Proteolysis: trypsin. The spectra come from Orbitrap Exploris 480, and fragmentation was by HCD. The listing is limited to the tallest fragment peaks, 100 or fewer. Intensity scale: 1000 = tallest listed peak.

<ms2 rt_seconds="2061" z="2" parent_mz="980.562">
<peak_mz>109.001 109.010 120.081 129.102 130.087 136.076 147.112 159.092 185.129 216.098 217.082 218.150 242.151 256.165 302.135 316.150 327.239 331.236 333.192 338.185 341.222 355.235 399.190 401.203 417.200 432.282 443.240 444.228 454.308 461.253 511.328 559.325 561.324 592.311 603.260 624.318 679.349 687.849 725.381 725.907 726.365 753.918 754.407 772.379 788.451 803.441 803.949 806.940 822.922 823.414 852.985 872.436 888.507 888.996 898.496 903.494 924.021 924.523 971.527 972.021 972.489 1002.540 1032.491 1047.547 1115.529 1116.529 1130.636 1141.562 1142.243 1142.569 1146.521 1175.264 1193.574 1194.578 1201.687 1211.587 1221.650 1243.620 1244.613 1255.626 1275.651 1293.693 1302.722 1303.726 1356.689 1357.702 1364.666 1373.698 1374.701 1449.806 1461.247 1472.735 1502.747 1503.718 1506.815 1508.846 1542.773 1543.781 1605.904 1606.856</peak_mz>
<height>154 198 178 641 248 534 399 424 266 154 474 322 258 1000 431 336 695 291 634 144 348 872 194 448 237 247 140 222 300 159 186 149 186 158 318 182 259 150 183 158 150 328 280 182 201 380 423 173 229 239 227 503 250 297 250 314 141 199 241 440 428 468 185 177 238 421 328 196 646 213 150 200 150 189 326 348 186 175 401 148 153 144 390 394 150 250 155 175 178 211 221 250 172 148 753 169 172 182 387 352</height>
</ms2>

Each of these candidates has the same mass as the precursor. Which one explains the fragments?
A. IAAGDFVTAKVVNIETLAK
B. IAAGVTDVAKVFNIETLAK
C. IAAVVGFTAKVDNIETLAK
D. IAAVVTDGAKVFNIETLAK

Option C. The b and y ion matches total 11 for A, 11 for B, 24 for C and 17 for D.

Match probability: 99%
Peak assignments: {"120.081": "immonium F", "129.102": "y1-H2O", "130.087": "y1-NH3", "147.112": "y1", "185.129": "b2", "218.150": "y2", "242.151": "int. AAV", "256.165": "b3", "327.239": "a4", "331.236": "y3", "341.222": "int. AAVV", "355.235": "b4", "432.282": "y4", "454.308": "b5", "511.328": "b6", "561.324": "y5", "753.918": "y14^2", "788.451": "y7", "803.441": "y15^2", "803.949": "y15^2 isotope", "806.940": "b16-NH3^2", "852.985": "y16^2", "888.507": "y17^2", "898.496": "b18-H2O^2", "903.494": "y8", "924.021": "y18^2", "924.523": "y18^2 isotope", "1002.540": "y9", "1130.636": "y10", "1201.687": "y11", "1302.722": "y12", "1303.726": "y12 isotope", "1449.806": "y13", "1506.815": "y14", "1605.904": "y15"}